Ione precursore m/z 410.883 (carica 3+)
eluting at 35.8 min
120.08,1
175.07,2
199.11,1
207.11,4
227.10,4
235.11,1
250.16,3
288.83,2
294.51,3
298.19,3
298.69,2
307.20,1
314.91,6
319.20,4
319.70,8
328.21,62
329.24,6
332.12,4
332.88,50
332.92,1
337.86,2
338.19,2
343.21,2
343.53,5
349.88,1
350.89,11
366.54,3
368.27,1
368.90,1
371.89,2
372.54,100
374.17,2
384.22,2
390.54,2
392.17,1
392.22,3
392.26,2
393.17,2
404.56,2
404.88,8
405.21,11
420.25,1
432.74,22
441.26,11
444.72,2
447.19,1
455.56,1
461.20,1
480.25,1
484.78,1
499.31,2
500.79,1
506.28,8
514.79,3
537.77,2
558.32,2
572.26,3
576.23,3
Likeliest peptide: DSFPERRAPR - high
PTMs: none
Elemental formula: C52H83N19O16
Theoretical neutral mass: 1229.6265 Da
Bond coverage: 8 of 9
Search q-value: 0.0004
Taxon: Homo sapiens
Measured neutral mass: 1229.627 Da
Stretches of unproven order: P9-R10
Peaks accounted for: 343.21 y3; 499.31 y4; 250.16 y4(2+); 328.21 y5(2+); 441.26 y7(2+); 294.51 y7(3+); 514.79 y8(2+); 343.53 y8(3+); 372.54 y9(3+); 447.19 b4; 576.23 b5; 444.72 b7(2+); 480.25 b8(2+); 319.70 y5-NH3(2+); 384.22 y6-NH3(2+); 432.74 y7-NH3(2+); 506.28 y8-NH3(2+); 332.12 b3-H2O; 175.07 a2; 404.88 parent-H2O(3+); 405.21 parent-NH3(3+); 374.17 int FPE; 461.20 int SFPE; 120.08 imm F

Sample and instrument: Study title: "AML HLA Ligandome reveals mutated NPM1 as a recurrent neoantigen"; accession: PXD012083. Species of origin: Homo sapiens. Protease treatment was omitted before the peptides were measured. Fragmentation by CID.